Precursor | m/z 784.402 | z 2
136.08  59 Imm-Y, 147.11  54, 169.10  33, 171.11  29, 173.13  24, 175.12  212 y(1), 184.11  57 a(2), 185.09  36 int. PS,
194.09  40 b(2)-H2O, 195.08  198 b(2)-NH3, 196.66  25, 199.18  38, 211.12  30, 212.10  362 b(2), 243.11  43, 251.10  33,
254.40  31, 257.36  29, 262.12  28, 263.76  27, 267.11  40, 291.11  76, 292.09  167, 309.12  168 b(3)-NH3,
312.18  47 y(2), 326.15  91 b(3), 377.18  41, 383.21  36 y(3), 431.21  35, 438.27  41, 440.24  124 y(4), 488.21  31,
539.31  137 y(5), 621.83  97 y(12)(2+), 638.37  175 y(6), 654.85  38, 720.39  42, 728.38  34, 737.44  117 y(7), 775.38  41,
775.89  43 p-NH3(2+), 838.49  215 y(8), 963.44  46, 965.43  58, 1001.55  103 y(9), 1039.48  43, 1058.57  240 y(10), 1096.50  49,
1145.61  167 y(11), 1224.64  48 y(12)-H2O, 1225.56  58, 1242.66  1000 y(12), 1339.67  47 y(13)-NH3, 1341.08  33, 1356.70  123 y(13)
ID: NPNPSGYTVVVGAHR (very high)
PTMs: none | Chemical formula: C68H106N22O21 | Order not fixed by the main ion series: N1-P2

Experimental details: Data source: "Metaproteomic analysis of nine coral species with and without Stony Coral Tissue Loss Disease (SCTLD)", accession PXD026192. Peptides were generated by digestion with trypsin. Measured on Orbitrap Fusion Lumos.